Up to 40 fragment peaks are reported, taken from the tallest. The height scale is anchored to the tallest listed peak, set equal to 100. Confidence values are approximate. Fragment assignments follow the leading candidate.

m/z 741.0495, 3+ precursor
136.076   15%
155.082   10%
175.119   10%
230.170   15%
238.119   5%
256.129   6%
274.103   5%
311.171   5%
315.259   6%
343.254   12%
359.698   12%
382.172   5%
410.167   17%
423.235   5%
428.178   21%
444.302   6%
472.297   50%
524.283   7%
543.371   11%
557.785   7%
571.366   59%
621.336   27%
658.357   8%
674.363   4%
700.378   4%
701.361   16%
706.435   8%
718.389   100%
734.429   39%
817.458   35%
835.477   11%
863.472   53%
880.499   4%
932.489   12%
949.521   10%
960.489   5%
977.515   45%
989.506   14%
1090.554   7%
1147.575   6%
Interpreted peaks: 136.076 -> Y immonium, 155.082 -> int(PG), 175.119 -> y(1), 230.170 -> intact tag, 238.119 -> int(PGT-18), 256.129 -> int(PGT), 274.103 -> int(TGD), 311.171 -> y(5)^2, 315.259 -> a(1), 343.254 -> b(1), 359.698 -> y(6)^2, 423.235 -> y(3), 428.178 -> int(PGTGD), 444.302 -> a(2), 472.297 -> b(2), 524.283 -> y(4), 543.371 -> a(3), 571.366 -> b(3), 621.336 -> y(5), 700.378 -> y(6)-18, 701.361 -> y(6)-17, 706.435 -> a(4), 718.389 -> y(6), 734.429 -> b(4), 817.458 -> y(7), 835.477 -> a(5), 863.472 -> b(5), 932.489 -> y(8), 949.521 -> a(6), 960.489 -> b(6)-17, 977.515 -> b(6), 989.506 -> y(9), 1090.554 -> y(10), 1147.575 -> y(11)
Candidate: (+229.16)-LEVYENPGTGDVPPTFTR, probability 99%
Formula: C97[13C]4H154N23[15N]O32 | Calculated mass: 2220.1266 Da | Precursor error: +0.1 ppm | Matched intensity: 93% | Organism: Drosophila melanogaster | Neutral mass: 2220.127 Da

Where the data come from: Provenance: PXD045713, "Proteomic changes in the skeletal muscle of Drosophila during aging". The sample analysed here came from Drosophila melanogaster. The sample: run type: fraction series; strain: w1118; material: thorax (skeletal muscle), male; mixed conditions: age 1 week and 8 weeks; fraction: 13. The protease used was trypsin. Peptides were fragmented with HCD and the spectra were recorded on Orbitrap Fusion.